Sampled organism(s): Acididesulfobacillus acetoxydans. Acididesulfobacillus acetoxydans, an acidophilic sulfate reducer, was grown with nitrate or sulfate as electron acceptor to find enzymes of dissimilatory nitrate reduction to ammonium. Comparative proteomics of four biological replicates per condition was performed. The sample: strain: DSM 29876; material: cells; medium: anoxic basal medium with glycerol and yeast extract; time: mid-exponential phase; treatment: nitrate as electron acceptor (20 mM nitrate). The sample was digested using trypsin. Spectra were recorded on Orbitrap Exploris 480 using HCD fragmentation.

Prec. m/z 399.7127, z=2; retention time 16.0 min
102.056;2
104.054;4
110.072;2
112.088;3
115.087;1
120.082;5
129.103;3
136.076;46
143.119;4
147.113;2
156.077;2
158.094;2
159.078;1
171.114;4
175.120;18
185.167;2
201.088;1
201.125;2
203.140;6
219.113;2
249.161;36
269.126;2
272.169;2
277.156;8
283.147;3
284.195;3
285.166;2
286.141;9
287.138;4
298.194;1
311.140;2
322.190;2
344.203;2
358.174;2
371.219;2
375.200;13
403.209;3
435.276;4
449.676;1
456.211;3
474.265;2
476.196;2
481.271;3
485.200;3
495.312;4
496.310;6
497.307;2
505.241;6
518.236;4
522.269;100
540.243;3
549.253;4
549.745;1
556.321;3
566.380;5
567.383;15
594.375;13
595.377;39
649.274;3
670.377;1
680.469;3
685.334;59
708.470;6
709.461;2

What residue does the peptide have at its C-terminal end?
Lysine, written K.

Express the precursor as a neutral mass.
The neutral mass is 797.411 Da, from (m/z − 1.00728) × 2.

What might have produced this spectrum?
LYFGGNK
Est. probability: 90%

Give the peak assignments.
120.08 -> imm(F), 129.10 -> y1-H2O+, 136.08 -> imm(Y), 147.11 -> y1+, 249.16 -> a2+, 277.16 -> b2+, 283.15 -> int(YF-CO), 311.14 -> int(YF), 358.17 -> y4-NH3+, 375.20 -> y4+, 505.24 -> y5-NH3+, 522.27 -> y5+, 685.33 -> y6+

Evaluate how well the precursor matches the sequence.
The deviation from the calculated m/z of 399.7109 is +4.6 ppm.

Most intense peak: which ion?
m/z 522.269, ion y5+, the last 5 residues (FGGNK), charge 1+.

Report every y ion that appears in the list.
y1, y4, y5 and y6.

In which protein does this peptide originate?
23S rRNA (Uracil(1939)-C(5))-methyltransferase RlmD (DEACI_2851, A0A8S0X6B6), residues 5 to 11.